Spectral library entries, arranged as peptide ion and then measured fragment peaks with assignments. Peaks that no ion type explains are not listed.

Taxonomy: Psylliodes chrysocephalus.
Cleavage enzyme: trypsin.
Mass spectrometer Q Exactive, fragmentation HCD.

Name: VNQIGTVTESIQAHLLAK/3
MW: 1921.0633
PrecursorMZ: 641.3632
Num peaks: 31
147.113 41 y1
186.124 16 a2
197.093 25 b2-NH3
201.123 61 y2-NH3
214.119 64 b2
218.150 32 y2
240.134 26 internal GTV-H2O
243.109 47 internal NQ
258.145 16 internal GTV
311.172 16 internal SIQ-H2O
325.150 21 b3-NH3
329.182 17 internal SIQ
331.234 24 y3
342.177 100 b3
356.193 17 internal NQI
400.218 15 internal QIGT
444.319 16 y4
581.376 24 y5
605.843 41 y11++
652.422 27 y6
655.381 21 y12++
725.409 15 y14-H2O++
734.413 73 y14++
780.480 47 y7
790.957 27 y15++
845.978 15 y16-H2O++
846.477 23 y16-NH3++
893.564 18 y8
980.589 45 y9
1109.629 30 y10
1210.680 54 y11
ID confidence: very strong